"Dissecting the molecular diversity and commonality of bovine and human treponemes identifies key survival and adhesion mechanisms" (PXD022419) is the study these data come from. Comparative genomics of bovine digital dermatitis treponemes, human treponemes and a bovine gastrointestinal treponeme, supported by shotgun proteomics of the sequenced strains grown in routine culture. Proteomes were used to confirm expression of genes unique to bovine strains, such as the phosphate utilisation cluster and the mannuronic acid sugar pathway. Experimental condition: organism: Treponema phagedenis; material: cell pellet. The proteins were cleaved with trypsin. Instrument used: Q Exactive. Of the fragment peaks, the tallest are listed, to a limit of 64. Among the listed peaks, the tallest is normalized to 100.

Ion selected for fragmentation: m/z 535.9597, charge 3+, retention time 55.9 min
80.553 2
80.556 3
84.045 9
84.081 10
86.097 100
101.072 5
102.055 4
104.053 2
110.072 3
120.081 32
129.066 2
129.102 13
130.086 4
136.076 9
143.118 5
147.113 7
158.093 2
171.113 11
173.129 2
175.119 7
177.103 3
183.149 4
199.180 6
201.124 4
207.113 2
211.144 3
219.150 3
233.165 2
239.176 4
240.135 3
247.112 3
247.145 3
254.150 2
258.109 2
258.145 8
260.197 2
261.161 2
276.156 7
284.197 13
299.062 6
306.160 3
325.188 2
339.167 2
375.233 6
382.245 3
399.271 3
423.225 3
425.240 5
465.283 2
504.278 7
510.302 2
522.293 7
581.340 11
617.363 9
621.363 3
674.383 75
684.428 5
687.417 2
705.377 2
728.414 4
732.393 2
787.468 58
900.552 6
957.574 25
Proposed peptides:
1. KGPVQAFEQVFVEK, 0.99
Modifications: none; Chemical formula: C75H116N18O21; Monoisotopic mass: 1604.8562 Da; Precursor error: +0.6 ppm; Share of listed intensity explained: 25%; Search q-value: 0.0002; Precursor neutral mass: 1604.857 Da
Marked peaks:
80.553 2 unknown
80.556 3 unknown
84.045 9 Imm-E-H2O
84.081 10 Imm-K-NH3
86.097 100 unknown
101.072 5 Imm-Q
102.055 4 Imm-E
104.053 2 unknown
110.072 3 unknown
120.081 32 Imm-F
129.066 2 unknown
129.102 13 y1-H2O+
130.086 4 y1-NH3+
136.076 9 unknown
143.118 5 unknown
147.113 7 y1+
158.093 2 unknown
171.113 11 unknown
173.129 2 unknown
175.119 7 unknown
177.103 3 unknown
183.149 4 unknown
199.180 6 unknown
201.124 4 unknown
207.113 2 unknown
211.144 3 unknown
219.150 3 unknown
233.165 2 unknown
239.176 4 unknown
240.135 3 unknown
247.112 3 unknown
247.145 3 b5-NH3++
254.150 2 unknown
258.109 2 unknown
258.145 8 y2-H2O+
260.197 2 unknown
261.161 2 unknown
276.156 7 y2+
284.197 13 unknown
299.062 6 unknown
306.160 3 unknown
325.188 2 unknown
339.167 2 unknown
375.233 6 unknown
382.245 3 b4+
399.271 3 unknown
423.225 3 unknown
425.240 5 unknown
465.283 2 unknown
504.278 7 y4-H2O+
510.302 2 b5+
522.293 7 y4+
581.340 11 b6+
617.363 9 unknown
621.363 3 y5+
674.383 75 unknown
684.428 5 unknown
687.417 2 unknown
705.377 2 unknown
728.414 4 b7+
732.393 2 y6-NH3+
787.468 58 unknown
900.552 6 unknown
957.574 25 unknown
Further peaks fit a co-eluting peptide: IGIIGLETVR, 2+, precursor 535.83. Ions: 171.113 (b2+), 175.119 (y1+), 284.197 (b3+), 375.233 (y3+), 617.363 (y5+), 674.383 (y6+), 787.468 (y7+), 900.552 (y8+), 957.574 (y9+)